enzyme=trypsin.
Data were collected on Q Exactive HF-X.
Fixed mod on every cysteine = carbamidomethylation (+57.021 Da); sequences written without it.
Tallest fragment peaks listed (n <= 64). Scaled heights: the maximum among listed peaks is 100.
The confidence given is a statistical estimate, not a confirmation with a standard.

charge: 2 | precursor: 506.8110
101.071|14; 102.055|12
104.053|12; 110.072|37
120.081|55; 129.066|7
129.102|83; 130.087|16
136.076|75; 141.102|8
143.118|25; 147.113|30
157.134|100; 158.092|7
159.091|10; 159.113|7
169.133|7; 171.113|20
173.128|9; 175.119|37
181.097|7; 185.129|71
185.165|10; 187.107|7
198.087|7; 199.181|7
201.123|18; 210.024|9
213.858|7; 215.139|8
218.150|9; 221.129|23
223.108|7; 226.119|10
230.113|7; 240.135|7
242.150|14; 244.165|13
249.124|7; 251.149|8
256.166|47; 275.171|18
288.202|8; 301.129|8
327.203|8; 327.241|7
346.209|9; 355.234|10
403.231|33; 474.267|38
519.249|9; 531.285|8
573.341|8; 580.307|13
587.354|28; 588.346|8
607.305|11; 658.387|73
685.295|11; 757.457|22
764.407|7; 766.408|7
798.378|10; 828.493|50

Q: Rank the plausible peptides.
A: AIAVALAGAGAK
Confidence: 0.99

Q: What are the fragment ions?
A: 101.071 (int AG-CO) | 129.066 (int AG) | 129.102 (y1-H2O) | 130.087 (y1-NH3) | 143.118 (int AV-CO) | 147.113 (y1) | 157.134 (a2) | 171.113 (int AV) | 185.129 (b2) | 201.123 (y2-NH3) | 218.150 (y2) | 242.150 (int AVA) | 256.166 (b3) | 275.171 (y3) | 327.241 (a4) | 346.209 (y4) | 355.234 (b4) | 403.231 (y5) | 474.267 (y6) | 587.354 (y7) | 658.387 (y8) | 757.457 (y9) | 828.493 (y10)

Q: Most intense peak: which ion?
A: The signal at m/z 157.134 corresponds to a2, namely the first 2 residues (AI), charge 1+, minus CO.

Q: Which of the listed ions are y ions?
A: y1, y2, y3, y4, y5, y6, y7, y8, y9 and y10.

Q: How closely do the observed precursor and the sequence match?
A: From the calculated m/z, 506.8111, an error of -0.2 ppm follows.

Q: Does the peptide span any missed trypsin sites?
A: None.